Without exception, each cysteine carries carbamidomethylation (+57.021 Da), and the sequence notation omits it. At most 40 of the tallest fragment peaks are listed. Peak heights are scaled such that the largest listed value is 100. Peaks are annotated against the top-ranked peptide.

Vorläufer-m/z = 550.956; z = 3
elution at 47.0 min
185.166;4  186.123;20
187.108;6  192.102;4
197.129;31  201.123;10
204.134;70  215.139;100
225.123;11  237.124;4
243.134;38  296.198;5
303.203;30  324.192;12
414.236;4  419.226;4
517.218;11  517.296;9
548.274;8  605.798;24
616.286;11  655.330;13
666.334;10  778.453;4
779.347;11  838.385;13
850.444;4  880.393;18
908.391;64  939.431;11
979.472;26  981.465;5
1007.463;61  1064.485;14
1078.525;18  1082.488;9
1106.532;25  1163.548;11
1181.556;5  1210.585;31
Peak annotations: y2 +GK 204.134; y3 +V 303.203; y11 1210.585; y11^2+ 605.798; y12^2+ +V 655.330; b2 +EL 243.134; y2-H2O 186.123; y2-NH3 187.108; y4-H2O 414.236; y9-H2O 1078.525; b2-H2O 225.123; b3-H2O 324.192; a2 215.139
Peptide call: ELVVGGMDRVYEVGK
ID confidence: highly likely
Modified residues: none
Intensity explained: 49%
Protein's organism: Leishmania mexicana
Residues the ladder does not order: E1-L2, G5-E12, G14-K15

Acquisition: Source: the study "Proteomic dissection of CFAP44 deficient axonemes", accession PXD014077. In terms of species, the sample is from Leishmania mexicana MHOM/GT/2001/U1103. Experimental condition: strain: MHOM/GT/2001/U1103 Cas9 T7; material: flagellar skeletons (axonemes) of promastigotes; genotype: parental (Cas9 T7); extract: detergent- and salt-insoluble flagellar skeleton fraction. Enzyme: trypsin. Instrument: Q Exactive (fragmentation by HCD).